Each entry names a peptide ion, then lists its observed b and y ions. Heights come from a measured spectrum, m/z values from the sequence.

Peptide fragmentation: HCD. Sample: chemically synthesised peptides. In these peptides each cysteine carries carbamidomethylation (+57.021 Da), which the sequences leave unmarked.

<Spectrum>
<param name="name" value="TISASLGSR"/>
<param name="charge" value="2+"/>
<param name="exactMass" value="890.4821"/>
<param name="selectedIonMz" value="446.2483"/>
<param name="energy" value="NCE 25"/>
<mz>215.139 302.171 319.172 432.257 519.289 590.326 677.358</mz>
<intensity>220 20 40 30 80 70 1000</intensity>
<annotation>"b2" "b3" "y3" "y4" "y5" "y6" "y7"</annotation>
</Spectrum>

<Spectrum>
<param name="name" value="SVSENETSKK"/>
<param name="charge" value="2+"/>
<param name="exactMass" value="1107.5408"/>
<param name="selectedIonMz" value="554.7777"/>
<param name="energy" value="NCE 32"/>
<mz>147.113 187.108 274.140 275.208 353.690 362.240 418.211 461.727 463.287 511.262 592.330 706.373 835.416 922.448</mz>
<intensity>40 330 50 30 20 40 10 360 60 60 40 160 100 1000</intensity>
<annotation>"y1" "b2" "b3" "y2" "y6 2+" "y3" "y7 2+" "y8 2+" "y4" "y9 2+" "y5" "y6" "y7" "y8"</annotation>
</Spectrum>

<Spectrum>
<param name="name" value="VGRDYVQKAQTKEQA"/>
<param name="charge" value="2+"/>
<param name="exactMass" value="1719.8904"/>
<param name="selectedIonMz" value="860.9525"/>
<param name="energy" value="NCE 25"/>
<mz>687.878 752.399 816.429 946.510</mz>
<intensity>600 600 1000 200</intensity>
<annotation>"b12 2+" "b13 2+" "b14 2+" "b8"</annotation>
</Spectrum>

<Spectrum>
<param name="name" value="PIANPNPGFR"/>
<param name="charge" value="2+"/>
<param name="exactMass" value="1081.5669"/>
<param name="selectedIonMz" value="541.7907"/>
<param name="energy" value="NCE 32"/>
<mz>175.119 211.144 282.181 344.182 396.224 401.204 476.262 493.277 590.305 607.320 687.357 801.400 872.437 985.521</mz>
<intensity>90 410 200 70 150 20 170 10 50 10 780 290 1000 150</intensity>
<annotation>"y1" "b2" "b3" "y6 2+" "b4" "y7 2+" "y4" "b5" "y5" "b6" "y6" "y7" "y8" "y9"</annotation>
</Spectrum>

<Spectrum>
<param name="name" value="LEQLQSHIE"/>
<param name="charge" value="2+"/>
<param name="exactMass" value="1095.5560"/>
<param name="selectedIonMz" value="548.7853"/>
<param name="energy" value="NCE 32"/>
<mz>148.060 243.134 261.145 371.193 398.203 418.717 485.235 613.294 726.378 836.426 854.437 983.479</mz>
<intensity>130 1000 220 610 570 610 890 630 810 430 790 450</intensity>
<annotation>"y1" "b2" "y2" "b3" "y3" "b7 2+" "y4" "y5" "y6" "b7" "y7" "y8"</annotation>
</Spectrum>

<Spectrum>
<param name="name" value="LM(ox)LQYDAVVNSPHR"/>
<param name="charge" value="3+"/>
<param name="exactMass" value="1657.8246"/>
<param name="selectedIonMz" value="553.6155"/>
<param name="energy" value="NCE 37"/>
<mz>156.593 175.119 205.119 248.635 261.127 305.656 312.178 355.191 374.211 409.231 440.243 496.263 502.269 610.306 665.333 709.374 773.378 780.360 808.442 851.397 879.480 950.465 994.506 1157.570 1285.628</mz>
<intensity>10 300 40 30 330 20 60 30 110 390 10 350 160 1000 50 910 10 100 190 100 150 30 130 160 10</intensity>
<annotation>"y2 2+" "y1" "y3 2+" "y4 2+" "b2" "y5 2+" "y2" "y6 2+" "b3" "y3" "y8 2+" "y4" "b4" "y5" "b5" "y6" "y13 2+" "b6" "y7" "b7" "y8" "b8" "y9" "y10" "y11"</annotation>
</Spectrum>

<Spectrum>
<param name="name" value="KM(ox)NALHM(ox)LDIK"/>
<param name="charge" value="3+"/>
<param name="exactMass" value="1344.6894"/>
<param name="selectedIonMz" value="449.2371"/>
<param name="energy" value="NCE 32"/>
<mz>147.113 260.197 276.138 356.184 375.224 386.705 390.181 429.702 443.247 461.218 486.244 488.308 543.757 574.302 609.305 635.343 711.361 772.402</mz>
<intensity>670 1000 20 270 40 30 40 170 10 80 30 50 260 160 20 70 60 50</intensity>
<annotation>"y1" "y2" "b2" "b6 2+" "y3" "y6 2+" "b3" "b7 2+" "y7 2+" "b4" "b8 2+" "y4" "b9 2+" "b5" "y10 2+" "y5" "b6" "y6"</annotation>
</Spectrum>

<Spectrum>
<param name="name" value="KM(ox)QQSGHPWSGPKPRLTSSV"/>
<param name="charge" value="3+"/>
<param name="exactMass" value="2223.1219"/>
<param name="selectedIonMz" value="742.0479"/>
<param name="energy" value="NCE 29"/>
<mz>118.086 205.118 276.138 393.198 407.187 455.714 492.795 521.306 548.753 564.822 592.269 620.780 657.862 676.308 706.388 733.354 759.436 774.918 803.428 813.367 846.944 910.974 966.997 975.003 984.584 1041.605 1048.521 1128.637 1314.716 1411.769</mz>
<intensity>20 40 60 80 110 30 20 40 60 70 70 50 50 30 1000 120 140 40 40 260 150 120 140 210 90 140 160 180 20 40</intensity>
<annotation>"y1" "y2" "b2" "y4" "b7 2+" "b8 2+" "y9 2+" "y10 2+" "b9 2+" "y11 2+" "b10 2+" "b11 2+" "y12 2+" "b6" "y13 2+" "b13 2+" "y7" "y14 2+" "y15 2+" "b7" "y16 2+" "y17 2+" "b17 2+" "y18 2+" "y9" "y10" "y19 2+" "y11" "y12" "y13"</annotation>
</Spectrum>

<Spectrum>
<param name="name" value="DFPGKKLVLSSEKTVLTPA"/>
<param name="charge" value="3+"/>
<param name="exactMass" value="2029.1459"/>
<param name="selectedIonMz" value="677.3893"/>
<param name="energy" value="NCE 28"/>
<mz>187.108 263.103 288.155 673.367 715.406 765.930 786.451 815.464 872.006 884.533 885.519 922.530 998.603 1032.557</mz>
<intensity>1000 30 70 10 10 30 10 30 80 30 40 370 20 10</intensity>
<annotation>"y2" "b2" "y3" "b6" "b13 2+" "b14 2+" "b7" "b15 2+" "b16 2+" "y17 2+" "b8" "b17 2+" "b9" "y10"</annotation>
</Spectrum>

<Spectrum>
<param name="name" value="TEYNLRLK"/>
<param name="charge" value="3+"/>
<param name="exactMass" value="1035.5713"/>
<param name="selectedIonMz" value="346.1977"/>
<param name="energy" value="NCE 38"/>
<mz>147.113 231.098 260.197 416.298 529.382 643.425 806.488</mz>
<intensity>820 70 300 260 590 1000 60</intensity>
<annotation>"y1" "b2" "y2" "y3" "y4" "y5" "y6"</annotation>
</Spectrum>

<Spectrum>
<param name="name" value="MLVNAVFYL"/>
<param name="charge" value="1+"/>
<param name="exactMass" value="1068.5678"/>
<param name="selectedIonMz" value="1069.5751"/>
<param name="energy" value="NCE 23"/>
<mz>245.132 344.200 442.234 458.243 529.280 628.349 775.417 938.535</mz>
<intensity>50 70 40 80 550 670 400 1000</intensity>
<annotation>"b2" "b3" "y3" "b4" "b5" "b6" "b7" "y8"</annotation>
</Spectrum>

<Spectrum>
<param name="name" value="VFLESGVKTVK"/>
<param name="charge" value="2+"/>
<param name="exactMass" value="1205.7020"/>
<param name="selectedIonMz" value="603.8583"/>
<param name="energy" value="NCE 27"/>
<mz>147.113 246.181 247.144 347.229 359.727 360.228 424.248 475.324 480.790 489.271 554.324 574.392 576.303 631.414 633.324 718.446 732.393 847.488 860.488 960.572 1060.604 1107.641</mz>
<intensity>160 40 920 80 30 190 60 70 720 80 610 20 20 170 30 570 20 690 10 1000 70 80</intensity>
<annotation>"y1" "y2" "b2" "y3" "y7 2+" "b3" "y8 2+" "y4" "y9 2+" "b4" "y10 2+" "y5" "b5" "y6" "b6" "y7" "b7" "y8" "b8" "y9" "b10" "y10"</annotation>
</Spectrum>

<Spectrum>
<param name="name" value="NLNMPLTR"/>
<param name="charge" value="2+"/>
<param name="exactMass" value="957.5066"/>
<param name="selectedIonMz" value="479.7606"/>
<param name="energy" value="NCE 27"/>
<mz>175.119 228.134 243.655 276.167 342.177 389.251 422.739 473.218 486.303 617.344 731.387 844.471</mz>
<intensity>50 320 20 20 120 20 10 30 540 270 1000 20</intensity>
<annotation>"y1" "b2" "y4 2+" "y2" "b3" "y3" "y7 2+" "b4" "y4" "y5" "y6" "y7"</annotation>
</Spectrum>

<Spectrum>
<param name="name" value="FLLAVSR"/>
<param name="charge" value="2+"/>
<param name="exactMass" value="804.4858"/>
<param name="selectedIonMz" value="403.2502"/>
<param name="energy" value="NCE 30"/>
<mz>175.119 261.160 262.151 273.174 361.219 374.244 432.257 545.341 658.425</mz>
<intensity>50 230 30 10 100 20 390 1000 120</intensity>
<annotation>"y1" "b2" "y2" "y5 2+" "y3" "b3" "y4" "y5" "y6"</annotation>
</Spectrum>